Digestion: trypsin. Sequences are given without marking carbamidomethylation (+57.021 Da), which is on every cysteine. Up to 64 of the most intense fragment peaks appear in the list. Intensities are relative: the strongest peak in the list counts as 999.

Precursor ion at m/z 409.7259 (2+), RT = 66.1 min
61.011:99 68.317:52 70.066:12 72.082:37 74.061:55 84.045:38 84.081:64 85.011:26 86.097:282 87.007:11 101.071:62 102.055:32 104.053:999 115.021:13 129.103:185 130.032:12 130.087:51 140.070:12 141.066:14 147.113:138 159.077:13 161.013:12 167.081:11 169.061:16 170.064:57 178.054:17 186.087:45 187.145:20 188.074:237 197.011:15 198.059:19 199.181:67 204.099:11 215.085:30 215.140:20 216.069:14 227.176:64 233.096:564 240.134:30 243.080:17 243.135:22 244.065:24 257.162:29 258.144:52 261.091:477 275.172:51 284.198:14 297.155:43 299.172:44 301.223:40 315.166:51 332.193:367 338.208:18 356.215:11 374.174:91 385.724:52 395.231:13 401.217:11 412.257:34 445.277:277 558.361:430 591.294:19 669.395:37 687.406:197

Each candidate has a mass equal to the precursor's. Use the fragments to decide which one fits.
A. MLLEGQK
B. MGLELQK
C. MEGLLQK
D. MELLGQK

D.

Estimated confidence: confident, 99%
Matched peaks: 84.045: imm. E-H2O, 84.081: imm. K-NH3, 86.097: imm. L/I, 101.071: imm. Q, 102.055: imm. E, 104.053: imm. M, 129.103: y1-H2O, 130.087: y1-NH3, 147.113: y1, 186.087: internal GQ, 199.181: internal LL-CO, 215.140: internal EL-CO, 227.176: internal LL, 233.096: a2, 243.080: b2-H2O, 243.135: internal EL, 257.162: y2-H2O, 258.144: y2-NH3, 261.091: b2, 275.172: y2, 284.198: internal LLG, 299.172: internal LGQ, 315.166: y3-NH3, 332.193: y3, 338.208: internal ELL-H2O, 356.215: internal ELL, 374.174: b3, 401.217: precursor-NH3++, 412.257: internal LLGQ, 445.277: y4, 558.361: y5, 669.395: y6-H2O, 687.406: y6